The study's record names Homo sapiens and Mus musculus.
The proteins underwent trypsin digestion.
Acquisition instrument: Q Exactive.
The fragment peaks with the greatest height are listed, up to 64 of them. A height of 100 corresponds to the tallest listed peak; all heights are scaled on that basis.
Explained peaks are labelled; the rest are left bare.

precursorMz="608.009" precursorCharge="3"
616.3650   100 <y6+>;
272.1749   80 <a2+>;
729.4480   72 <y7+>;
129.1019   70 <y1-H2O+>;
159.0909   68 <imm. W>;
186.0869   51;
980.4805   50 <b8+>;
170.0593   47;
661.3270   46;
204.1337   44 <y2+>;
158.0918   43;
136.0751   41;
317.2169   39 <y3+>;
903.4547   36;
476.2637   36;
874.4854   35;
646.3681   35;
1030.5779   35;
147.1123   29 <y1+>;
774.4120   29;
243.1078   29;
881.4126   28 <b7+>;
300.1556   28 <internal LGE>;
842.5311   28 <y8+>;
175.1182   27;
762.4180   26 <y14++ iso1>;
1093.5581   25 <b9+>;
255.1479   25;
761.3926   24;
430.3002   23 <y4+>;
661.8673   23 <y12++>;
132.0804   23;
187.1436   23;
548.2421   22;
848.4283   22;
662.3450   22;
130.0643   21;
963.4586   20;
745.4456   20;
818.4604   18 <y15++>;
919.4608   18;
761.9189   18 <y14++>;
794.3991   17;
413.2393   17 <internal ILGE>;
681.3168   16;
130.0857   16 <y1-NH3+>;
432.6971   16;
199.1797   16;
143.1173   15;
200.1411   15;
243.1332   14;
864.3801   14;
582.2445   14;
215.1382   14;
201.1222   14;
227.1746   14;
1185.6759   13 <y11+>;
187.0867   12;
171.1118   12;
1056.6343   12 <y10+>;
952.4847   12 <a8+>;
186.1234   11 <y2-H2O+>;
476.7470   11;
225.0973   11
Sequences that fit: {"WILSHEDVILGELLGK": "secure"}
Formula: C85H136N20O24
Bonds covered: 13 of 15
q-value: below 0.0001
Source protein: Tyrosine-protein kinase Fer (FER, P16591)
Species: Homo sapiens
Order taken from the database: L3-S4, G11-E12